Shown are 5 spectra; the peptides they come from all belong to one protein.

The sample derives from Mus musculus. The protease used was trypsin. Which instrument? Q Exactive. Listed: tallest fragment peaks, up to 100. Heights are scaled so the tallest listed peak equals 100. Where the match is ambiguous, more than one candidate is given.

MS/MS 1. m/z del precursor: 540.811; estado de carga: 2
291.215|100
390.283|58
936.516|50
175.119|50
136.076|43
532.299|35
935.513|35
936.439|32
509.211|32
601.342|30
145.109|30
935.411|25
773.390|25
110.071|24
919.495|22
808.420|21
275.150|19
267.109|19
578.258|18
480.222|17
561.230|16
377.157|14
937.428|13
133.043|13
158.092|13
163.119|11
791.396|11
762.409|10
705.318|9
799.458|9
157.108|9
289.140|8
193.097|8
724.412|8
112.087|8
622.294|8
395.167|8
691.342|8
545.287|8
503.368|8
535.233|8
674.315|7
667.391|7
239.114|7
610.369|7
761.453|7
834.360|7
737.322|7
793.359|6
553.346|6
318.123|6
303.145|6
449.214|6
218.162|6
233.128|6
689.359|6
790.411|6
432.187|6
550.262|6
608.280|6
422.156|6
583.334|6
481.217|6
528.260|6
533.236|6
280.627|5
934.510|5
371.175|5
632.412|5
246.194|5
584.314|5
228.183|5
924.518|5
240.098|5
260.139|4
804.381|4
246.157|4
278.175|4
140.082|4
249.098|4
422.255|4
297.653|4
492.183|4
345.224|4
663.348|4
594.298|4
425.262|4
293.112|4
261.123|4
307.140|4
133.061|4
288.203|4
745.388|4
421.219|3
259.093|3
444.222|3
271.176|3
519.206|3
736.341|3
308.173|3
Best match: RYEEIVK[iTRAQ4plex]
Reliability: firm
Peak assignments: y1+ +K[iTRAQ4plex] at 291.215, y2+ +V at 390.283, y3+ +I at 503.368, y4+ +E at 632.412, y5+ +E at 761.453, y6+ +Y at 924.518, b3+ +RYE at 449.214, b4+ +E at 578.258, b5+ +I at 691.342, b6+ +V at 790.411, b2-NH3+ at 303.145, b3-NH3+ at 432.187, b4-NH3+ at 561.230, b4-H2O++ at 280.627, b5-NH3+ at 674.315, b6-NH3+ at 773.390, a3+ at 421.219, a4+ at 550.262, a5+ at 663.348, p-NH3++ at 532.299, int YEE at 422.156, R-NH3 immonium at 112.087, Y immonium at 136.076, cleaved tag at 145.109

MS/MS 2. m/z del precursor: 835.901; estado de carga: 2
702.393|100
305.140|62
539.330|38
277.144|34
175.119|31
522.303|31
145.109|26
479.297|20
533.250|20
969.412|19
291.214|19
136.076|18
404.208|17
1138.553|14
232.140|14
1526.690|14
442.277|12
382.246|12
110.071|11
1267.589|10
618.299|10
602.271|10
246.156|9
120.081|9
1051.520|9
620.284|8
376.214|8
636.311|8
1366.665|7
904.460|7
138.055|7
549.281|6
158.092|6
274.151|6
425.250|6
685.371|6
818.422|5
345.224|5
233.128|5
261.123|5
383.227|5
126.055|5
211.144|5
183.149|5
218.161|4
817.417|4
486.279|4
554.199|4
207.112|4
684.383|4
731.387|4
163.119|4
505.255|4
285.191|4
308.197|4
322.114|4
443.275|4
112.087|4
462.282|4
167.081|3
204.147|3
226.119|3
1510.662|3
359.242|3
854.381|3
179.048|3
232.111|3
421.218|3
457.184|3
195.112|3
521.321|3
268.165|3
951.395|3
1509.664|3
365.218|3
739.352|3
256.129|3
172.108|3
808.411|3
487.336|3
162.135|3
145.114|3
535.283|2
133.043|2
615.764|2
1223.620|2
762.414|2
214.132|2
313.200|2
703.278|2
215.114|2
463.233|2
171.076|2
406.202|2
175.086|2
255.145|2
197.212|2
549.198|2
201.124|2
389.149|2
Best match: [iTRAQ4plex]-C[Carbamidomethyl]VESFSDYPPLGR
Reliability: firm
Peak assignments: y1+ +R at 175.119, y2+ +G at 232.140, y3+ +L at 345.224, y4+ +P at 442.277, y5+ +P at 539.330, y6+ +Y at 702.393, y7+ +D at 817.417, y8+ +S at 904.460, y9+ +F at 1051.520, y10+ +S at 1138.553, y11+ +E at 1267.589, y12+ +V at 1366.665, b1+ +[iTRAQ4plex]-C[Carbamidomethyl] at 305.140, b2+ +V at 404.208, b3+ +E at 533.250, b4+ +S at 620.284, b6+ +FS at 854.381, b7+ +D at 969.412, y1-NH3+ at 158.092, y2-H2O+ at 214.132, y2-NH3+ at 215.114, y4-NH3+ at 425.250, y5-NH3+ at 522.303, y6-NH3+ at 685.371, b4-H2O+ at 602.271, b7-H2O+ at 951.395, a1+ at 277.144, a2+ at 376.214, a3+ at 505.255, int PL-CO at 183.149, int PP at 195.112, int PL at 211.144, int YP-CO at 233.128, int YP at 261.123, int PLG at 268.165, int PPL at 308.197, int PPLG at 365.218, R-NH3 immonium at 112.087, F immonium at 120.081, C(cam) immonium at 133.043, Y immonium at 136.076, cleaved tag at 145.109

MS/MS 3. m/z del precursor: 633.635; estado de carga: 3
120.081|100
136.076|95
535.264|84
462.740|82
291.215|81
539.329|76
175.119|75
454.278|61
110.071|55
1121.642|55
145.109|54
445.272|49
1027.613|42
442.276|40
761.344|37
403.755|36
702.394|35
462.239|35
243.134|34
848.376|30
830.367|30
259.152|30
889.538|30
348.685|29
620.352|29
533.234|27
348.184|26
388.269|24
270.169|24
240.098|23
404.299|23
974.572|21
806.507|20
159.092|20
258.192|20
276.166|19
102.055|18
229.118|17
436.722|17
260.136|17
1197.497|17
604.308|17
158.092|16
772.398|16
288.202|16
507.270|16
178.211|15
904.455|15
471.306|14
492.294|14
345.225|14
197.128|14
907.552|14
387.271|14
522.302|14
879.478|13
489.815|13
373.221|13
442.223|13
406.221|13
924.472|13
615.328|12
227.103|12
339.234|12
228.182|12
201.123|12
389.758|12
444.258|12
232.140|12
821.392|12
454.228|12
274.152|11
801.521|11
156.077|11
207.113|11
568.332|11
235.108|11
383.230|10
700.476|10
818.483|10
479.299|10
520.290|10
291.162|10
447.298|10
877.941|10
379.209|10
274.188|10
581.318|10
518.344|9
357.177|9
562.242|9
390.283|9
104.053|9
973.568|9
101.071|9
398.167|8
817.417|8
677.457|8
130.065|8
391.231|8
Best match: [iTRAQ4plex]-PMC[Carbamidomethyl]VESFSDYPPLGR
Reliability: firm
Peak assignments: y1+ +R at 175.119, y2+ +G at 232.140, y3+ +L at 345.225, y4+ +P at 442.276, y5+ +P at 539.329, y5++ at 270.169, y6+ +Y at 702.394, y7+ +D at 817.417, y8+ +S at 904.455, b3+ +[iTRAQ4plex]-PMC[Carbamidomethyl] at 533.234, b5+ +VE at 761.344, b6+ +S at 848.376, b9+ +FSD at 1197.497, y1-NH3+ at 158.092, y5-NH3+ at 522.302, b6-H2O+ at 830.367, E immonium at 102.055, M immonium at 104.053, F immonium at 120.081, Y immonium at 136.076, cleaved tag at 145.109

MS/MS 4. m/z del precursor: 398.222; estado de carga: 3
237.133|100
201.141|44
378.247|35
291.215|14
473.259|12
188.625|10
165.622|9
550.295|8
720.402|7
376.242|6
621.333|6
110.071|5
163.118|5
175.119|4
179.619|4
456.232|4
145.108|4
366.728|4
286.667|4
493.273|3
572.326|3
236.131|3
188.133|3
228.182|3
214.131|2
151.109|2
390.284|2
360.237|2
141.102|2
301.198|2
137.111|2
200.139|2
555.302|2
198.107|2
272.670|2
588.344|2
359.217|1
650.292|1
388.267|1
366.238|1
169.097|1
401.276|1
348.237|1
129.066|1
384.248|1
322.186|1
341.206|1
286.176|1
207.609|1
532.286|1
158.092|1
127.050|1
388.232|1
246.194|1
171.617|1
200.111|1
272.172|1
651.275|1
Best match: [iTRAQ4plex]-RGN[Deamidated]VAGDSK[iTRAQ4plex]
Reliability: firm
Peak assignments: y1+ +K[iTRAQ4plex] at 291.215, y2+ +S at 378.247, y3+ +D at 493.273, y4+ +G at 550.295, y5+ +A at 621.333, y6+ +V at 720.402, b1++ +[iTRAQ4plex]-R at 151.109, b2++ +G at 179.619, b3+ +N[Deamidated] at 473.259, b3++ at 237.133, b4+ +V at 572.326, b4++ at 286.667, b5++ +A at 322.186, y2-H2O+ at 360.237, y4-H2O+ at 532.286, b2-NH3+ at 341.206, b3-NH3+ at 456.232, b4-NH3+ at 555.302, int AG at 129.066, cleaved tag at 145.108

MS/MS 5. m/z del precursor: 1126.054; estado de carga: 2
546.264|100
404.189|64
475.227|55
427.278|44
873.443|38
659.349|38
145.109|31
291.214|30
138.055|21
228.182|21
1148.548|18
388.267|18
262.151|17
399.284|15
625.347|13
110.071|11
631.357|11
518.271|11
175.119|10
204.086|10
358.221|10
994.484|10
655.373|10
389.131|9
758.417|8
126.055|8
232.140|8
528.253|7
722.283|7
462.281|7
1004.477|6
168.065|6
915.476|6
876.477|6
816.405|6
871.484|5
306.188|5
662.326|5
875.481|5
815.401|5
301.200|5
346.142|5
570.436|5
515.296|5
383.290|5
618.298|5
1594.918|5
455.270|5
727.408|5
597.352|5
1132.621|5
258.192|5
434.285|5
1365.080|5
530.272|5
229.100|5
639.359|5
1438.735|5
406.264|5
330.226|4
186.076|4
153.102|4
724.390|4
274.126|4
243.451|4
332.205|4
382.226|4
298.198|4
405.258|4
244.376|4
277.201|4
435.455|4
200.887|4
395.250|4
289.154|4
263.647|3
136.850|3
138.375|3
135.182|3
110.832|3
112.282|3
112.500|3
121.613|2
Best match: [iTRAQ4plex]-SGDAAIVDMVPGK[iTRAQ4plex]PMC[Carbamidomethyl]VES
Reliability: firm
Peak assignments: y6+ at 722.283, y7+ +K[iTRAQ4plex] at 994.484, y9+ +PG at 1148.548, b1+ +[iTRAQ4plex]-S at 232.140, b3+ +GD at 404.189, b4+ +A at 475.227, b5+ +A at 546.264, b6+ +I at 659.349, b7+ +V at 758.417, b8+ +D at 873.443, b9+ +M at 1004.477, b5-H2O+ at 528.253, a5+ at 518.271, a6+ at 631.357, int VDM at 346.142, int PMC[Carbamidomethyl] at 389.131, int PGK[iTRAQ4plex] at 427.278, int PGK[iTRAQ4plex]PM at 655.373, int PGK[iTRAQ4plex]PMC[Carbamidomethyl] at 815.401, cleaved tag at 145.109

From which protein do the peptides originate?
Elongation factor 1-alpha 1 (Eef1a1, P10126).

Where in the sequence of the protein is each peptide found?
RYEEIVK (166-172), RGNVAGDSK (322-330), SGDAAIVDMVPGKPMCVES (396-414), PMCVESFSDYPPLGR (409-423), CVESFSDYPPLGR (411-423).

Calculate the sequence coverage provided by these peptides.
Coverage: 44 of 462 residues, 10%.